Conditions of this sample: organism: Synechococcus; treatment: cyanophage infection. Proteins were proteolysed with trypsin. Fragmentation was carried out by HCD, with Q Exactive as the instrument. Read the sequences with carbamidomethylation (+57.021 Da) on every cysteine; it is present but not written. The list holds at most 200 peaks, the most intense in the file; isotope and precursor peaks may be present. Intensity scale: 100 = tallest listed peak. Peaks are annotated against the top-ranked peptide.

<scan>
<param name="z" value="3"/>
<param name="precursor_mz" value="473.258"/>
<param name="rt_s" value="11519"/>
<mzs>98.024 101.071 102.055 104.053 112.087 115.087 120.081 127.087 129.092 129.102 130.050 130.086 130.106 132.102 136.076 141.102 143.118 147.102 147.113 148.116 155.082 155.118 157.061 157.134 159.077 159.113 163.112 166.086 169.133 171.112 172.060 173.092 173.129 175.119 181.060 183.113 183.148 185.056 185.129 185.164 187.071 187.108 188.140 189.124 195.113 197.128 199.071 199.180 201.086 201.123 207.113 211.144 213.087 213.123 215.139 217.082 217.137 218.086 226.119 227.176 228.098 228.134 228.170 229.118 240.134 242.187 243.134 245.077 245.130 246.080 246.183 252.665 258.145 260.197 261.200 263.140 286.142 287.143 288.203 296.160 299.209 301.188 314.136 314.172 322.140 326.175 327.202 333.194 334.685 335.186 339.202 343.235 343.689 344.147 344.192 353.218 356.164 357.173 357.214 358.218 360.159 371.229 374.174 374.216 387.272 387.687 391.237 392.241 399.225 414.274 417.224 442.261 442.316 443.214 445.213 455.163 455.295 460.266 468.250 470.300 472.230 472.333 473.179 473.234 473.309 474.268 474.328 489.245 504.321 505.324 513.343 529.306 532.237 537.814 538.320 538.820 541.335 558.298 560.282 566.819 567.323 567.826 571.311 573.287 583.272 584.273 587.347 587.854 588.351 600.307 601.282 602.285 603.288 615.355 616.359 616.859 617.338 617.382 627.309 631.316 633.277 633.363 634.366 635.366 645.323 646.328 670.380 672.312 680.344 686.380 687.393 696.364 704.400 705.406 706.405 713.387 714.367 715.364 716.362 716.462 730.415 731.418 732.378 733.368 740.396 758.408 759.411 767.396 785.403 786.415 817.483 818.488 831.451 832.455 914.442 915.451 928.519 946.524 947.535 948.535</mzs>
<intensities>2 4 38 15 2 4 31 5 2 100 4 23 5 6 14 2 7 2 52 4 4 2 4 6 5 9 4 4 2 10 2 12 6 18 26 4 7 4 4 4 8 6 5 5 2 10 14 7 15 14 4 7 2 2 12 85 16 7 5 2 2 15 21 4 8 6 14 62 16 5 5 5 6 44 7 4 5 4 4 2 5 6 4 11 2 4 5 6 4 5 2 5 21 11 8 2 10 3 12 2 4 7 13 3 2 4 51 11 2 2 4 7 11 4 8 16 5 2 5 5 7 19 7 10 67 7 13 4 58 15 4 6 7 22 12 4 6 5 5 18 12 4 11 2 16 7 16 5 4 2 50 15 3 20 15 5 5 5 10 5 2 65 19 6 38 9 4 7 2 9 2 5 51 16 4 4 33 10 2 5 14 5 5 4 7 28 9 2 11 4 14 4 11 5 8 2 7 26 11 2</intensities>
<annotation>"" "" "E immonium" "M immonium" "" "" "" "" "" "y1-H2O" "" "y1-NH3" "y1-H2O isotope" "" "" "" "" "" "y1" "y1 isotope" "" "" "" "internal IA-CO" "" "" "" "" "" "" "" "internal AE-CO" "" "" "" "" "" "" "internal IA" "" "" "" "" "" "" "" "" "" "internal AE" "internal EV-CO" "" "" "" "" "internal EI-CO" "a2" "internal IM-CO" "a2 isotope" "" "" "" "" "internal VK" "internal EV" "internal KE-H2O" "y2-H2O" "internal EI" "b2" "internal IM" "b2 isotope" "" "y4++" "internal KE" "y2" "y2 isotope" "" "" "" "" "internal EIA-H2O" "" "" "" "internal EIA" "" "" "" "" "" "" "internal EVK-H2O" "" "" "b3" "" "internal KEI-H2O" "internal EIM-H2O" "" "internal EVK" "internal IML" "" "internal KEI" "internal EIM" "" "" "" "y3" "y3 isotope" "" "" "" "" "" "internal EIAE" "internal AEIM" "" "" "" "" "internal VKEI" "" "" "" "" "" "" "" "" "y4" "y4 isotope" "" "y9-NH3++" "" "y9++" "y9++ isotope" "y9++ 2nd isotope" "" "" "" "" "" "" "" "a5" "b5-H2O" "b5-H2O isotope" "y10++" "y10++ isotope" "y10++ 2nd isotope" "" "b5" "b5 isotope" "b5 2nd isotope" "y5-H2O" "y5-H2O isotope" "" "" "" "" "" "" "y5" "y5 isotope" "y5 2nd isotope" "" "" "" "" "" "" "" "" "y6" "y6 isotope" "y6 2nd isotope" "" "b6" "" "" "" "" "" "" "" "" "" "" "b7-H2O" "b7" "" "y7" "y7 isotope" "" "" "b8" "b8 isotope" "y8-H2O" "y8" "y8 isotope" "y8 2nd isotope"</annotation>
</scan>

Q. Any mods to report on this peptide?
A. No modifications to list.

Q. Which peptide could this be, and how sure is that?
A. DEVKEIAEIMLK (almost certain)

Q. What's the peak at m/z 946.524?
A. m/z 946.524 is labelled y8, which refers to the last 8 residues (EIAEIMLK), charge 1+.

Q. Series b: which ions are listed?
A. b2, b3, b5, b6, b7 and b8.